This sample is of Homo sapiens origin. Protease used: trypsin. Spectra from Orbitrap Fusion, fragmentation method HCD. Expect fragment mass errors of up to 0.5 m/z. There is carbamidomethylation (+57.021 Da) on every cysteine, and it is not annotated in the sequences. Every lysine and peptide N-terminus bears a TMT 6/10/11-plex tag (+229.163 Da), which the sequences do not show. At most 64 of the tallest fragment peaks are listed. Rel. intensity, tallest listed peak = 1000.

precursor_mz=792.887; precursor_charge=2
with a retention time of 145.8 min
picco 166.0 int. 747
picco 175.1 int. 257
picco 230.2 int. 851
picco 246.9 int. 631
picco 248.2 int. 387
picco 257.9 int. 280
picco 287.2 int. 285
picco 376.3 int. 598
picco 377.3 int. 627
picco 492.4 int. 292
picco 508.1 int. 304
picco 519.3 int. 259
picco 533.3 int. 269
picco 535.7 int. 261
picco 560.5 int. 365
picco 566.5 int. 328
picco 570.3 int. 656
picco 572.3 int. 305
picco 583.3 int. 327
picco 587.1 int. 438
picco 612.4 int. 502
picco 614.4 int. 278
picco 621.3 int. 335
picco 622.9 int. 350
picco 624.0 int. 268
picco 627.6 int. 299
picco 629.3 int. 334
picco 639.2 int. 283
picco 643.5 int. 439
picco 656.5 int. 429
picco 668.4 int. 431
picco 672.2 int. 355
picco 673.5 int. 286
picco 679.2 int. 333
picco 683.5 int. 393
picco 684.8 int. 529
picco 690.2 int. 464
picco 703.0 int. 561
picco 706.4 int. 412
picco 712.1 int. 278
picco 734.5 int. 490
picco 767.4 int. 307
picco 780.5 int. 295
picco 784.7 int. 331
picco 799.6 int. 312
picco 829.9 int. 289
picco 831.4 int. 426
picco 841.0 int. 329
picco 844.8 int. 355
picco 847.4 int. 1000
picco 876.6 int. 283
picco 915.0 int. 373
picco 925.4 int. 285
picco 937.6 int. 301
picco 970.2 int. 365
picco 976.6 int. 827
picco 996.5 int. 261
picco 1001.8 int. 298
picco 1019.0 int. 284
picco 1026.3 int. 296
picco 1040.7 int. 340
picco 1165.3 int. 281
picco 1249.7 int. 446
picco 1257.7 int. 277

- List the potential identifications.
  FDEILEASDGIM[Oxidation] [almost certain, 99%]

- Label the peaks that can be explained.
  - y1 +M[Oxidation], 166.0
- b1 +F, 377.3
- b2 +D, 492.4
- b3 +E, 621.3
- b4 +I, 734.5
- b5 +L, 847.4
- b6 +E, 976.6
- b9 +ASD, 1249.7

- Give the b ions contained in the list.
  b1, b2, b3, b4, b5, b6 and b9.

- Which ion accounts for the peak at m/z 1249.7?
  mz=1249.7; ion=b9; description=the first 9 residues (FDEILEASD), charge 1+

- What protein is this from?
  Pyruvate kinase PKM (PKM, P14618), residues 280 to 291.

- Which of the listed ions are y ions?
  y1.